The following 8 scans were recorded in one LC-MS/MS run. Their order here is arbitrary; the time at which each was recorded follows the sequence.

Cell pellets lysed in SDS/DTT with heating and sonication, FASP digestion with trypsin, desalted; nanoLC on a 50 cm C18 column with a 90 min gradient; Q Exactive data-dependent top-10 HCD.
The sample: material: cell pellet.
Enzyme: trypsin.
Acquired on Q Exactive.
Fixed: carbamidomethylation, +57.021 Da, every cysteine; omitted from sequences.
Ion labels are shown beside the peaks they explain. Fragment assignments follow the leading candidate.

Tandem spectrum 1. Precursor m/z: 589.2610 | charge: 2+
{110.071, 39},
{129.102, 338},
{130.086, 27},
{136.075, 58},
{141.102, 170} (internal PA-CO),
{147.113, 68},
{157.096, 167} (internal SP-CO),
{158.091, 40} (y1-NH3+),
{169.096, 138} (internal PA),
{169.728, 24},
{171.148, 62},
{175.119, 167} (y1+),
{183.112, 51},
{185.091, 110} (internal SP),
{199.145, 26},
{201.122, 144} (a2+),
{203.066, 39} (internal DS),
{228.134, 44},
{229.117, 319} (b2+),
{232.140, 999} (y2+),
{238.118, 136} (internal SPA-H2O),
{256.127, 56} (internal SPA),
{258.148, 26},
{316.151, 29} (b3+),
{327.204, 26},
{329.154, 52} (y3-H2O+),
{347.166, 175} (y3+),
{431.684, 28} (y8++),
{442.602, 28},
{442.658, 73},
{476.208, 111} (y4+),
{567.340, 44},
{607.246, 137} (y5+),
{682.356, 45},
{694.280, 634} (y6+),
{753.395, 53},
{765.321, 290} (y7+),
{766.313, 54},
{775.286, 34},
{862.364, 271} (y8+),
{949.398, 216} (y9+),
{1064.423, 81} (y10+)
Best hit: IDSPASMEN[+0.9840]GR 0.99
tR = 33.2 min

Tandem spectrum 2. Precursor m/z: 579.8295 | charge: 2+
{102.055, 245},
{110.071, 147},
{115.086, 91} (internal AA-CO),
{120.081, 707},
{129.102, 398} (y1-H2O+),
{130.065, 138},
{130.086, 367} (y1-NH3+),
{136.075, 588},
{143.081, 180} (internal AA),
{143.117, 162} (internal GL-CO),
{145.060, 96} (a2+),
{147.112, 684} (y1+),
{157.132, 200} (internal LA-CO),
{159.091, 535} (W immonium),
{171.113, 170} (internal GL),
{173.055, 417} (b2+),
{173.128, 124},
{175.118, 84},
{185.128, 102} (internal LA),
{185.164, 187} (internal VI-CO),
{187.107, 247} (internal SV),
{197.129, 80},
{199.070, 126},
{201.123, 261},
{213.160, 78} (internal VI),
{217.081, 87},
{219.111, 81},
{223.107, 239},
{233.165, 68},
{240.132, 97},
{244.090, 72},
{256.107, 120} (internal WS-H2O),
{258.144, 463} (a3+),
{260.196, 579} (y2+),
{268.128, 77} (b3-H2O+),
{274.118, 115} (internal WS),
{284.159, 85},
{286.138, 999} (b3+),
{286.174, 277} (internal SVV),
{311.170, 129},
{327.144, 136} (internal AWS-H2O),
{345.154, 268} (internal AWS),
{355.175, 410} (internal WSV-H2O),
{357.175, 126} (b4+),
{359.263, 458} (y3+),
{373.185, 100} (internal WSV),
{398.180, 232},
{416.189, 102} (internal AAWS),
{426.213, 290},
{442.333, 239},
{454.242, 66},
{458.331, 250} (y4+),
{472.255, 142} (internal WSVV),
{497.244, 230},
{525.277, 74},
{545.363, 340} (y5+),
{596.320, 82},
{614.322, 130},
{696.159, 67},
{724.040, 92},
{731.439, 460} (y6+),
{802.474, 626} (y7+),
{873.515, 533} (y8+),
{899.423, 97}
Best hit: DGLAAWSVVIK 0.99
tR = 68.6 min

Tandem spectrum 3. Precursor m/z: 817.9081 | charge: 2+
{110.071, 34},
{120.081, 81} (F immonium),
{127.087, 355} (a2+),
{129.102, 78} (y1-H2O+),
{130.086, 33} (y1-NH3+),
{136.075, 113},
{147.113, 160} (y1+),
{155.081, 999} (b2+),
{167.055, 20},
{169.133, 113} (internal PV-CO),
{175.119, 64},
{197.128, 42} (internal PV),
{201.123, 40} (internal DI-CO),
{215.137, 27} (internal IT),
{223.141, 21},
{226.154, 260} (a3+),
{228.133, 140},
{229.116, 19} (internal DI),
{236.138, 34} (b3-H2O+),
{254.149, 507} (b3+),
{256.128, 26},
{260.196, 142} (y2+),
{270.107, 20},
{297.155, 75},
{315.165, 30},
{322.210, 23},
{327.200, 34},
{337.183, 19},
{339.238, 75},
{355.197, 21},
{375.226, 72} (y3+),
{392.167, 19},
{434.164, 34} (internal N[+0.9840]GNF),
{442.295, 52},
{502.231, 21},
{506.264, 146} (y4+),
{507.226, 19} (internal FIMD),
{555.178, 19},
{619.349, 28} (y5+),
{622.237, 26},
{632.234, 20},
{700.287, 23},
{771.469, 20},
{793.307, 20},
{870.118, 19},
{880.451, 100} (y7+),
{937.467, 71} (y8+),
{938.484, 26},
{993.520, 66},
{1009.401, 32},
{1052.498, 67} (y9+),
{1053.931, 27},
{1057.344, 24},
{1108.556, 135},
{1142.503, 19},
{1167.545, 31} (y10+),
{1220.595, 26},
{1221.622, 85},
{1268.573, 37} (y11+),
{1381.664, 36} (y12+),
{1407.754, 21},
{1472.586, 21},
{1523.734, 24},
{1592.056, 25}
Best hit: GPVITDN[+0.9840]GNFIMDIK 0.99
tR = 66.6 min

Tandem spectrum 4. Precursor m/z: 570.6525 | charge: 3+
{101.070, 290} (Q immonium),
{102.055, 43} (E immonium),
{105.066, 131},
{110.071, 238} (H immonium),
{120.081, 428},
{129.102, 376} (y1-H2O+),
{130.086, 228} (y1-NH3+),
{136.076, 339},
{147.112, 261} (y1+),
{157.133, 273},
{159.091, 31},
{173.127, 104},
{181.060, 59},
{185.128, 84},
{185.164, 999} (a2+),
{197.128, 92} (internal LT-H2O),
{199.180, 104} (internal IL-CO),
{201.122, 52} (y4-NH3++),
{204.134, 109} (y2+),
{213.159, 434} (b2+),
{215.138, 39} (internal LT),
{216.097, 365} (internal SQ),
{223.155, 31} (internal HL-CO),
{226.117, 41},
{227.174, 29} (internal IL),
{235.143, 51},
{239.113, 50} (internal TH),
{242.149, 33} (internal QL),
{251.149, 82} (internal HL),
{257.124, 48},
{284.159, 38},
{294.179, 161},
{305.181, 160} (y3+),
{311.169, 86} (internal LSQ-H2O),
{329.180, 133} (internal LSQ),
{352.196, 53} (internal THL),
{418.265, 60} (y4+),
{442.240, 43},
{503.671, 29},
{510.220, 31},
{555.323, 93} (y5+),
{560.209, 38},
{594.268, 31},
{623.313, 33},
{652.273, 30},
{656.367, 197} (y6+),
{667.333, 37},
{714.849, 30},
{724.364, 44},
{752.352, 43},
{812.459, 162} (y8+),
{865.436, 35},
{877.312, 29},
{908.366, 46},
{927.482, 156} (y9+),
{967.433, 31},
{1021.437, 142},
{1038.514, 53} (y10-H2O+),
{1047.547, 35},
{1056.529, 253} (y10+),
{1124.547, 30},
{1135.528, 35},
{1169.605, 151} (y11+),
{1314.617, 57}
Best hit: VILSQLEN[+0.9840]GVTHLTGK 0.99
tR = 60.7 min

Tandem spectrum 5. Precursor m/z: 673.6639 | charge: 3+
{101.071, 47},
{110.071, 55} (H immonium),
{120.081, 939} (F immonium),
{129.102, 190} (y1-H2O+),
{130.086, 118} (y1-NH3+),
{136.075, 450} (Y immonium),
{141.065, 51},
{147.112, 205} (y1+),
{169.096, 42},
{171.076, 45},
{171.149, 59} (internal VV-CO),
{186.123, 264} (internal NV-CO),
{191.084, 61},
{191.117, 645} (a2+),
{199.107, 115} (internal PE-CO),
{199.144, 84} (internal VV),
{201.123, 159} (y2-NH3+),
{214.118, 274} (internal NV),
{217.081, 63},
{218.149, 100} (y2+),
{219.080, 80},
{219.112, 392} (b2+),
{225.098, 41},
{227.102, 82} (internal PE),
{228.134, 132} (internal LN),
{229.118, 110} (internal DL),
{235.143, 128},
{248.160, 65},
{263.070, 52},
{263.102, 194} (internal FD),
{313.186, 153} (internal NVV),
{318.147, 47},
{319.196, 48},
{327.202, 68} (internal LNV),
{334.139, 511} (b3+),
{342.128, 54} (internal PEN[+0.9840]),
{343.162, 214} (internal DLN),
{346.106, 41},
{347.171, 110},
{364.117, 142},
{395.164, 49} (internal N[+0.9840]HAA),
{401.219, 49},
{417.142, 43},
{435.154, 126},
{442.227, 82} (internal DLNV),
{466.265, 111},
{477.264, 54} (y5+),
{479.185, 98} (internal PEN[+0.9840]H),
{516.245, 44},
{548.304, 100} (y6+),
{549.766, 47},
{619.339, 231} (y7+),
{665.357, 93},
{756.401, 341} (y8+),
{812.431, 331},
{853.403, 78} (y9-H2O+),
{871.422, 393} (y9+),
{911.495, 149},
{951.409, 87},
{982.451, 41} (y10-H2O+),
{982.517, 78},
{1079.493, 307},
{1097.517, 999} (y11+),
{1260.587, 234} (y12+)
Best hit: AFDLNVVYPEN[+0.9840]HAASTAAK 0.98
tR = 53.4 min

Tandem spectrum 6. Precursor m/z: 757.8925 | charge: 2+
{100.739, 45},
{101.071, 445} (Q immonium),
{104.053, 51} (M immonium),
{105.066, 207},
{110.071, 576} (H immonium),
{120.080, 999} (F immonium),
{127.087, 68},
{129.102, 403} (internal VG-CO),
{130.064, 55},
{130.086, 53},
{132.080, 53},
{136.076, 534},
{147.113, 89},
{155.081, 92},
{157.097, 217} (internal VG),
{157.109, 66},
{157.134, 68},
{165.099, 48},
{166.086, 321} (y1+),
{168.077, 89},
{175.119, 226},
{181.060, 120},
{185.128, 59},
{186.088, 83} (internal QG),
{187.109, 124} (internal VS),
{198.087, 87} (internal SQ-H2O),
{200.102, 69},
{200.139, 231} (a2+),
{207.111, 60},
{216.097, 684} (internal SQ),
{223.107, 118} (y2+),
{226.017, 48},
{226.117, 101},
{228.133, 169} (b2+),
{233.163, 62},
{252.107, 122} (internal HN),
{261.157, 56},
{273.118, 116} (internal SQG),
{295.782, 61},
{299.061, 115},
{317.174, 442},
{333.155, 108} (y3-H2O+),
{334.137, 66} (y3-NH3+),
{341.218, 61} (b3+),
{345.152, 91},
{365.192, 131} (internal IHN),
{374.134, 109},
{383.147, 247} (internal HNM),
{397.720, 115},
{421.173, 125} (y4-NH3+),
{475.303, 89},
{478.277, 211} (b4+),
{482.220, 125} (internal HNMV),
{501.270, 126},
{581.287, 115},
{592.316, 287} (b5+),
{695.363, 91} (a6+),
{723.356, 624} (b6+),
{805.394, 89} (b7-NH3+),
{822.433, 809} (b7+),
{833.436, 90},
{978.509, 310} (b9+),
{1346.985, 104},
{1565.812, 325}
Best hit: NLIHNMVVGVSQGF 0.99
tR = 68.3 min

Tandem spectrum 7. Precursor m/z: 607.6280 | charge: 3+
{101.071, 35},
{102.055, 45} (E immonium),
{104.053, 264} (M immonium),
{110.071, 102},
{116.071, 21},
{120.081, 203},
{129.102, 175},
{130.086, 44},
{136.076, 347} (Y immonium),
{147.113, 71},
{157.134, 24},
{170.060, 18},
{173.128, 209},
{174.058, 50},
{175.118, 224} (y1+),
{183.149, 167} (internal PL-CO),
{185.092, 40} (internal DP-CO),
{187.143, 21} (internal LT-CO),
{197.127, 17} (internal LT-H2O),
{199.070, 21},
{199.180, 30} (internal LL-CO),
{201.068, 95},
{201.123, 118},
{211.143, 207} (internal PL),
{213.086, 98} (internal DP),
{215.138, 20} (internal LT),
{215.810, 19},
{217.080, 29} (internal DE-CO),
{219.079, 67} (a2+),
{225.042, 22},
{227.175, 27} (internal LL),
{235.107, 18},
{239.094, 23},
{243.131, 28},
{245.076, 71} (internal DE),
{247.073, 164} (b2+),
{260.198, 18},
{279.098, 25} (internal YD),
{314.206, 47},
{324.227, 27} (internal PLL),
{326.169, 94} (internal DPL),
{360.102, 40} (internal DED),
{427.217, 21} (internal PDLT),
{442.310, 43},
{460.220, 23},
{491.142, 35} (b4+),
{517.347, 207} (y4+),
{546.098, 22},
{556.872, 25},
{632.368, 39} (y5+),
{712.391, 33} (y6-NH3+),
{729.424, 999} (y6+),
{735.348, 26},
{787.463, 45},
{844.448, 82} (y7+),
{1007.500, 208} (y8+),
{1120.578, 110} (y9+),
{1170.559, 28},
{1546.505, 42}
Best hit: MDEDPLLYDPDLTKR 0.99
tR = 56.4 min

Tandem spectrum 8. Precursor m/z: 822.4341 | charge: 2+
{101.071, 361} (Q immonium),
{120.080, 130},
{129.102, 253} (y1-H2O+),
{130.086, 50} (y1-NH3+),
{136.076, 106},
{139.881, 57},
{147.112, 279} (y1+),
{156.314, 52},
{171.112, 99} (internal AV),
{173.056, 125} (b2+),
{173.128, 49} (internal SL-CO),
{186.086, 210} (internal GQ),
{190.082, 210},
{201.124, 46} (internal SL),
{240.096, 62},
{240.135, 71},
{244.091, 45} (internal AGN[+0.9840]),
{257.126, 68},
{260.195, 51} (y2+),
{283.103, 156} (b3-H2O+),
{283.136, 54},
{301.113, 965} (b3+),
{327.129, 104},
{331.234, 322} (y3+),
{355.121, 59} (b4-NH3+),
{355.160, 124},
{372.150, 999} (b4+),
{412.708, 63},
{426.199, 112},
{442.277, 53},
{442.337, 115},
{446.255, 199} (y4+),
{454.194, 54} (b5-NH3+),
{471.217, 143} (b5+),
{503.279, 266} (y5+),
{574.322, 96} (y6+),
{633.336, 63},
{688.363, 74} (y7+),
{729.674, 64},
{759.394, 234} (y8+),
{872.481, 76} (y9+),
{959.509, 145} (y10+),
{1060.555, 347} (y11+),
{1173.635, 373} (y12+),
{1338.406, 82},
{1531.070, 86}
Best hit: DGQAVITSLANAGN[+0.9840]ALK 0.98
tR = 62.0 min